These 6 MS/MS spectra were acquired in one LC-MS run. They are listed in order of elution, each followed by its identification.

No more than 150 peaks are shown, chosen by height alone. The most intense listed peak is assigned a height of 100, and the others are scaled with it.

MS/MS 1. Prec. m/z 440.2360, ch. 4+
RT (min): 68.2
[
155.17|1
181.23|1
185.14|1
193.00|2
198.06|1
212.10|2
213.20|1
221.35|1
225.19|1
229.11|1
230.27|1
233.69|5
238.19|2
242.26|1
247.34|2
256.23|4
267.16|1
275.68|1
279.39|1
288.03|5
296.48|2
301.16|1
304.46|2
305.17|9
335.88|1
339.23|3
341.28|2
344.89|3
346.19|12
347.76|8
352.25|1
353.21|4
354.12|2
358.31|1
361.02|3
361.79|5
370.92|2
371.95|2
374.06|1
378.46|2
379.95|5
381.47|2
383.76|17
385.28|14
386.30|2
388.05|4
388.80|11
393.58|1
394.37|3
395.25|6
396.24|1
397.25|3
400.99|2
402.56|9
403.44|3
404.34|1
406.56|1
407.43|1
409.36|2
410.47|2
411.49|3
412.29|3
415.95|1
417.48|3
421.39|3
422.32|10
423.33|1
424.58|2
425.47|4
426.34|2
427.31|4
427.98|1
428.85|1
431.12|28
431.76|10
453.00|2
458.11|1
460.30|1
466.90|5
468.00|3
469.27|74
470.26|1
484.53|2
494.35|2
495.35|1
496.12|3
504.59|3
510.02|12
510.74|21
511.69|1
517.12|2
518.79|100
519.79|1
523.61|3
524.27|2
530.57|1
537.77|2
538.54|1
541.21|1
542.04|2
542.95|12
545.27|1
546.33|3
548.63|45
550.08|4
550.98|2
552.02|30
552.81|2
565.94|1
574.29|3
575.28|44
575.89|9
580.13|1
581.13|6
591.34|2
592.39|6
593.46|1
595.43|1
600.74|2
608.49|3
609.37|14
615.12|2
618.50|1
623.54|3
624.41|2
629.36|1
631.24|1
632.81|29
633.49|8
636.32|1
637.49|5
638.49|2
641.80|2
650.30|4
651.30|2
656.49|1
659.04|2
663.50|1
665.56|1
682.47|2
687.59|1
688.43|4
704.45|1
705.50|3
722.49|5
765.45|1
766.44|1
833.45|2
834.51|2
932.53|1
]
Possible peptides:
#1 NNR(+10.01)VDIVDR(+10.01)DVWAR(+10.01) [99%]
PTMs: a heavy SILAC label on R3, a heavy SILAC label on R9 and a heavy SILAC label on R14
Elemental formula: C55[13C]18H118N14[15N]12O23
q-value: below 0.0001
Fragment matches: 256.23 [y2]; 305.17 [b5++]; 346.19 [y8+++]; 395.25 [b3]; 396.24 [b3 isotope]; 422.32 [y10+++]; 494.35 [b4]; 510.02 [y8-H2O++]; 518.79 [y8++]; 542.95 [b9-H2O++ or y13-H2O+++]; 548.63 [y13+++]; 552.02 [b9++]; 575.28 [y9++]; 609.37 [b5 or b10++]; 632.81 [y10++]; 722.49 [b6]

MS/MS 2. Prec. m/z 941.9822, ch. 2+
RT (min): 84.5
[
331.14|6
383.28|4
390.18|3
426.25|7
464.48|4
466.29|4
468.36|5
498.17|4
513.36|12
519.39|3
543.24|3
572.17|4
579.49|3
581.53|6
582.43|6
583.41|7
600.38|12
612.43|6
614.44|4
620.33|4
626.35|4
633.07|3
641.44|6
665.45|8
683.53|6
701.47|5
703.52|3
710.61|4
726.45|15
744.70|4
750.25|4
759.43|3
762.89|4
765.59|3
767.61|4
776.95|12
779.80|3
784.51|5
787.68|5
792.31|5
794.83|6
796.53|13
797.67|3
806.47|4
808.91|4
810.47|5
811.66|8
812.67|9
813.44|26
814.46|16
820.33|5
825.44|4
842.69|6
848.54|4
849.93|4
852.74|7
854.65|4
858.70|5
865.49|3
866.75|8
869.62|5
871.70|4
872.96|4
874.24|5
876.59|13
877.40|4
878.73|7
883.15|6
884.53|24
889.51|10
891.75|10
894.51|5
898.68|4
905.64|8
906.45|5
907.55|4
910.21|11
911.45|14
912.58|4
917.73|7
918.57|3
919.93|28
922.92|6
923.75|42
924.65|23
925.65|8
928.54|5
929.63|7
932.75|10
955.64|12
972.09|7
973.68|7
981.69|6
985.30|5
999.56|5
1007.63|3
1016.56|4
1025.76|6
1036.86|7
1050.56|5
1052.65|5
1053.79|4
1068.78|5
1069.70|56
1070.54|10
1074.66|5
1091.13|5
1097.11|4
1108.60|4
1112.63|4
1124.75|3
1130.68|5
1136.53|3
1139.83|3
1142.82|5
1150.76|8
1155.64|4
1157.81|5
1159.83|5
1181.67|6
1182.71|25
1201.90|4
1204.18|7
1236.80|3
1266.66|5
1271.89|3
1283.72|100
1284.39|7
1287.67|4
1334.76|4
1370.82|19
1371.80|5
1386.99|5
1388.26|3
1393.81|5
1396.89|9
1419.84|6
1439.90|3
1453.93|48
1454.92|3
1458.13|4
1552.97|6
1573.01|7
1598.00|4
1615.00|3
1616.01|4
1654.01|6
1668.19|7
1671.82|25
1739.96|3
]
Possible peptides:
#1 SQDVGITINAASNVSDVGK(+8.01) [99%]
PTMs: a heavy SILAC label on K19
Elemental formula: C71[13C]6H131N21[15N]2O31
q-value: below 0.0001
Fragment matches: 331.14 [b3]; 426.25 [y4]; 513.36 [y5]; 582.43 [b6-H2O]; 600.38 [b6]; 612.43 [y6]; 701.47 [b7]; 726.45 [y7]; 776.95 [y16++]; 796.53 [b8-H2O]; 797.67 [b8-H2O isotope]; 813.44 [y8]; 814.46 [b8]; 884.53 [y9]; 889.51 [y18-H2O++]; 911.45 [b9-NH3]; 912.58 [b9-NH3 isotope]; 928.54 [b9]; 955.64 [y10]; 999.56 [b10]; 1069.70 [y11]; 1182.71 [y12]; 1283.72 [y13]; 1370.82 [b14]; 1371.80 [b14 isotope]; 1396.89 [y14]; 1453.93 [y15]; 1454.92 [y15 isotope]; 1552.97 [y16]; 1671.82 [b17]

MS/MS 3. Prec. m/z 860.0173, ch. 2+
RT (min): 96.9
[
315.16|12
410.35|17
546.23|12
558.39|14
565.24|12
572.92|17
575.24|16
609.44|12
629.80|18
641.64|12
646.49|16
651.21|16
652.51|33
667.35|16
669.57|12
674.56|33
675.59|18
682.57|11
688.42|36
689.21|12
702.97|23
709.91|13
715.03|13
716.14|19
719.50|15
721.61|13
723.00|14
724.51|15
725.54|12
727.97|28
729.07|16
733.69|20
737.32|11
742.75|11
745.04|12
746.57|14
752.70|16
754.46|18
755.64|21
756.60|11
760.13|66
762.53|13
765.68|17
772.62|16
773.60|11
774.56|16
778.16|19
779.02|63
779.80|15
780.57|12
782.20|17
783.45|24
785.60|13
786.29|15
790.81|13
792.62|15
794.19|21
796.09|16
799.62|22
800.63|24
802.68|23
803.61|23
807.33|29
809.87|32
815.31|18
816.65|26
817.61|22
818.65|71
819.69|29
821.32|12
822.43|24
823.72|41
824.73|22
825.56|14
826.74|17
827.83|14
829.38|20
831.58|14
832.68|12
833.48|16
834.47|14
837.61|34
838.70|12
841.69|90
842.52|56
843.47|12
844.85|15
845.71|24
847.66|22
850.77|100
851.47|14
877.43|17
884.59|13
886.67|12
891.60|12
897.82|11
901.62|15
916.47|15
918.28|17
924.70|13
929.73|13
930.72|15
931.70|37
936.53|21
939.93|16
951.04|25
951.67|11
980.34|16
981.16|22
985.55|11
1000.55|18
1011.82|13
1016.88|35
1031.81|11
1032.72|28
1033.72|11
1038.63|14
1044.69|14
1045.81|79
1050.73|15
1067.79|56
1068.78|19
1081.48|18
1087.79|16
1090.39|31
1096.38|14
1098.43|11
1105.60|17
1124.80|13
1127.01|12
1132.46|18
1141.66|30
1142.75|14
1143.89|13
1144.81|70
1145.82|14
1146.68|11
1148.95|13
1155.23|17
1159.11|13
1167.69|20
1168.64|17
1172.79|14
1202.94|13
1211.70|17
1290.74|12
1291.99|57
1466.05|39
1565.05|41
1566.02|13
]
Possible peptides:
#1 SLNLFVNIR(+10.01)PTTVVK(+8.01) [99%]
PTMs: a heavy SILAC label on R9 and a heavy SILAC label on K15
Elemental formula: C66[13C]12H133N15[15N]6O21
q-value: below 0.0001
Fragment matches: 410.35 [b4-H2O]; 558.39 [b5-NH3]; 646.49 [a6 or y11++]; 652.51 [y6]; 674.56 [b6]; 675.59 [b6 isotope]; 760.13 [y13++]; 800.63 [y7-H2O]; 818.65 [y7]; 819.69 [y7 isotope]; 850.77 [precursor-H2O++]; 884.59 [b8-NH3]; 901.62 [b8]; 931.70 [y8]; 1045.81 [y9]; 1050.73 [b9-NH3]; 1067.79 [b9]; 1068.78 [b9 isotope]; 1144.81 [y10]; 1145.82 [y10 isotope]; 1291.99 [y11]; 1466.05 [b13]; 1565.05 [b14]; 1566.02 [b14 isotope]

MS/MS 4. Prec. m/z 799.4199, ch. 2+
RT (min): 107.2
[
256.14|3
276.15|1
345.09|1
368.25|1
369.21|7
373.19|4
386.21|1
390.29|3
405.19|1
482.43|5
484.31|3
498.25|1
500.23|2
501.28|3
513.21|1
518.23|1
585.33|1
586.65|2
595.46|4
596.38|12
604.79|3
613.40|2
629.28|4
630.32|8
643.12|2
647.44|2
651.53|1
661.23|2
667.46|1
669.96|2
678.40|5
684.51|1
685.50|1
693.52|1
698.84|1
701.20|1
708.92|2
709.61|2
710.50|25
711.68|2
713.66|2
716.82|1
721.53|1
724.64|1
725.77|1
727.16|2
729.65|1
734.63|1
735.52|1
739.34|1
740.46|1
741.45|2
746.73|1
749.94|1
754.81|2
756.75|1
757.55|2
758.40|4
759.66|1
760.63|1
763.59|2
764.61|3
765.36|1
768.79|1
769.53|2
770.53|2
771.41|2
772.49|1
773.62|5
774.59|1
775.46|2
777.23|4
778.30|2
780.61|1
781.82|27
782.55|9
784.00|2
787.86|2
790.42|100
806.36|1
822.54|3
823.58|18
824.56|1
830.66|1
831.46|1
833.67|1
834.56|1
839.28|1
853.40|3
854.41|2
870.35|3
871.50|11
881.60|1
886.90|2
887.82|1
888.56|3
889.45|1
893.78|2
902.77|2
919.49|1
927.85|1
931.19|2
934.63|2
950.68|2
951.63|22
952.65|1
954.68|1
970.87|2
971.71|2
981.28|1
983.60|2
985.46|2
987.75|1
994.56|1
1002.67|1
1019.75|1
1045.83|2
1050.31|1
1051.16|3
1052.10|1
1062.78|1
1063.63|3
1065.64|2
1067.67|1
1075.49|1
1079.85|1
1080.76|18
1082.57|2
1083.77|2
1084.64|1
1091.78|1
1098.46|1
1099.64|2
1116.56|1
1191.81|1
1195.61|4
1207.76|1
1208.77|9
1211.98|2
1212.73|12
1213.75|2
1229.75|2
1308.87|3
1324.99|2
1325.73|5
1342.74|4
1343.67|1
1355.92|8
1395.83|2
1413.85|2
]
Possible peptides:
#1 QNFQEQLNNLIAR(+10.01) [99%]
PTMs: a heavy SILAC label on R13
Elemental formula: C62[13C]6H110N18[15N]4O22
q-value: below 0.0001
Fragment matches: 256.14 [y2]; 369.21 [y3]; 373.19 [b3-NH3]; 390.29 [b3]; 482.43 [y4]; 501.28 [b4-NH3]; 596.38 [y5]; 629.28 [b5-H2O]; 630.32 [b5-NH3]; 647.44 [b5]; 678.40 [y11++]; 710.50 [y6]; 711.68 [y6 isotope]; 757.55 [b6-H2O]; 758.40 [b6-NH3]; 775.46 [b6]; 790.42 [precursor-H2O++]; 823.58 [y7]; 824.56 [y7 isotope]; 871.50 [b7-NH3]; 888.56 [b7]; 889.45 [b7 isotope]; 934.63 [y8-NH3]; 951.63 [y8]; 952.65 [y8 isotope]; 1063.63 [y9-NH3]; 1080.76 [y9]; 1099.64 [b9-NH3]; 1208.77 [y10]; 1212.73 [b10-NH3]; 1213.75 [b10-NH3 isotope]; 1325.73 [b11-NH3]; 1342.74 [b11]; 1343.67 [b11 isotope]; 1355.92 [y11]; 1413.85 [b12]

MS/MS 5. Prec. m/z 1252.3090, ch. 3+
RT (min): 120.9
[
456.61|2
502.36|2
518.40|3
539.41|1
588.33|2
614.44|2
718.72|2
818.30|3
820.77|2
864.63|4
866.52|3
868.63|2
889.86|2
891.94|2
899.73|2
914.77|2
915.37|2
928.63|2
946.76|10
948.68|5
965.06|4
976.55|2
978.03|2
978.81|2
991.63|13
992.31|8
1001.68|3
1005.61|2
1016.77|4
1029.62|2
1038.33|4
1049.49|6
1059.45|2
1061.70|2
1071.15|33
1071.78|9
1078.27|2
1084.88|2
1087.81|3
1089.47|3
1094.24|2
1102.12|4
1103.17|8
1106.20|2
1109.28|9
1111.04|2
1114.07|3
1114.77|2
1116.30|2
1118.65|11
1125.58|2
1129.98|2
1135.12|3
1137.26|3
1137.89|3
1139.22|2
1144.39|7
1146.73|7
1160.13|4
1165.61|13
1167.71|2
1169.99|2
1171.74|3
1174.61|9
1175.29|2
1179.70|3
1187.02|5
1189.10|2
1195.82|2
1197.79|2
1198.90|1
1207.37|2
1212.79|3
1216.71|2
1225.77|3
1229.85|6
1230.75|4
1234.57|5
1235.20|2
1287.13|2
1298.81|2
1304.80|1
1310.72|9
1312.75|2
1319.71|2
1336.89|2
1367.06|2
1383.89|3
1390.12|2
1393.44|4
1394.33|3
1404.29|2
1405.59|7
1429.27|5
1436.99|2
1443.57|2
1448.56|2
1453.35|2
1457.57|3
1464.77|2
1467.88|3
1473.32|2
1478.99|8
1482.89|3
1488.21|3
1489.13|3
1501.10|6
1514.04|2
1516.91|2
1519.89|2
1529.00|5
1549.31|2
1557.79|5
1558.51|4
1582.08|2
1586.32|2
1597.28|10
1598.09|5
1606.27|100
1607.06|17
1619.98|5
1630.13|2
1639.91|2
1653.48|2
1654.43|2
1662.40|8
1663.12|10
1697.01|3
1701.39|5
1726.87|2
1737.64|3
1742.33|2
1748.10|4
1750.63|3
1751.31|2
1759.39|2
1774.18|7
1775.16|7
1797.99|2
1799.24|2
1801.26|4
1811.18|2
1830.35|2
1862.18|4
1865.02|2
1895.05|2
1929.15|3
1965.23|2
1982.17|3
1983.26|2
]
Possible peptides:
#1 FNGIIPISQLSTHHIDSPSEVVK(+8.01)EGDEVEAYVTK(+8.01) [90%]
PTMs: a heavy SILAC label on K23 and a heavy SILAC label on K34
Elemental formula: C154[13C]12H260N38[15N]4O56
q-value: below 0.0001
Fragment matches: 518.40 [y4]; 946.76 [y8]; 991.63 [y18++]; 1071.15 [y29+++]; 1087.81 [b20++]; 1118.65 [y10]; 1137.26 [b21++]; 1187.02 [b22++]; 1229.85 [y11-H2O]; 1383.89 [y12]; 1393.44 [y25++]; 1405.59 [b26++]; 1457.57 [y26++]; 1482.89 [y13]; 1501.10 [y27++]; 1529.00 [b14-NH3]; 1582.08 [y14]; 1597.28 [y29-H2O++]; 1606.27 [y29++]; 1662.40 [y30++]; 1750.63 [b32++]; 1774.18 [b16]; 1775.16 [b16 isotope]; 1797.99 [y16]; 1801.26 [b33++]; 1982.17 [y18]; 1983.26 [y18 isotope]

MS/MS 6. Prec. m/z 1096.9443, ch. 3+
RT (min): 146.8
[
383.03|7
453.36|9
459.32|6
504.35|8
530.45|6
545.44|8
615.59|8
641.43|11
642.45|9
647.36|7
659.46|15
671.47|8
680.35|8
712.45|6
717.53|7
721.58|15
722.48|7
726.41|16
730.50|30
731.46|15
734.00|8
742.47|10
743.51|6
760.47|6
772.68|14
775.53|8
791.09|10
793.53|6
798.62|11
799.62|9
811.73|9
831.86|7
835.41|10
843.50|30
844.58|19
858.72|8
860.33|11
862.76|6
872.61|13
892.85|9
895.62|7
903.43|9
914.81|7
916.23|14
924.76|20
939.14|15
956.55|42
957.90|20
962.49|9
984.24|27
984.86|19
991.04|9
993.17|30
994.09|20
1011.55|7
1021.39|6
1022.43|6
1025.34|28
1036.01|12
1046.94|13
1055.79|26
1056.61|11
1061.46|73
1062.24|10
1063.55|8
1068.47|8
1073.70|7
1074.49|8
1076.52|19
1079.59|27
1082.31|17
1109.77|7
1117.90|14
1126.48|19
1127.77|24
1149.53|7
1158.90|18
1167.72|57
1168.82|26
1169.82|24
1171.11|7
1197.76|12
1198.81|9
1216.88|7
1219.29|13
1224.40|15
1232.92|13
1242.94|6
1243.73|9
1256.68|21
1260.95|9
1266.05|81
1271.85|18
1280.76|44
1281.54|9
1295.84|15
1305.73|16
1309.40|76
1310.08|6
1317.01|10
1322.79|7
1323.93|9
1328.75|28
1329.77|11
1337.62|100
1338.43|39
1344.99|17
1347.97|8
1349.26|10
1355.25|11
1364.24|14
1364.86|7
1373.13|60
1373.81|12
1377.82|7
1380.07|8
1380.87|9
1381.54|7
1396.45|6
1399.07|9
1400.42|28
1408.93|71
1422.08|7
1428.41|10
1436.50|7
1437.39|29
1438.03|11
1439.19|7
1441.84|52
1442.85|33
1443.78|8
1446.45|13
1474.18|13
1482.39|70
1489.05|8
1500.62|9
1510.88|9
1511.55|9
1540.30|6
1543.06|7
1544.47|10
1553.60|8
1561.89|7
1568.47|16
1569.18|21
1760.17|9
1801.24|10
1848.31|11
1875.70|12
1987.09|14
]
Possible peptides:
#1 LAAAFAAGSPVVLK(+8.01)PSEETPFAAVILAEIFDK(+8.01) [90%]
PTMs: a heavy SILAC label on K14 and a heavy SILAC label on K32
Elemental formula: C142[13C]12H242N30[15N]4O44
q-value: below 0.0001
Fragment matches: 530.45 [y4]; 545.44 [b6]; 641.43 [y5-H2O]; 659.46 [y5]; 712.45 [y6-H2O]; 721.58 [y13++]; 730.50 [y6]; 731.46 [y6 isotope]; 742.47 [b9-H2O]; 760.47 [b9]; 811.73 [y22+++]; 843.50 [y7]; 844.58 [y7 isotope]; 924.76 [b19++]; 956.55 [y8 or b11]; 993.17 [y18++]; 1046.94 [b21++]; 1055.79 [y9 or b12]; 1061.46 [y19++]; 1082.31 [b22++]; 1117.90 [y20++ or b23++]; 1197.76 [y11]; 1198.81 [y11 isotope]; 1216.88 [y22++]; 1337.62 [y25++]; 1344.99 [y12]; 1373.13 [y26++]; 1441.84 [y13]; 1442.85 [y13 isotope]; 1489.05 [b16]; 1543.06 [y14]

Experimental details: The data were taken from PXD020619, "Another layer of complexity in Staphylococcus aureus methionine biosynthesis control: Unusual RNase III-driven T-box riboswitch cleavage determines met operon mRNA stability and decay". The sample was sourced from Staphylococcus aureus subsp. aureus str. Newman. Proteins were subjected to digestion with trypsin. Fragmentation mode: CID. Fragment m/z values are accurate only to about 0.5.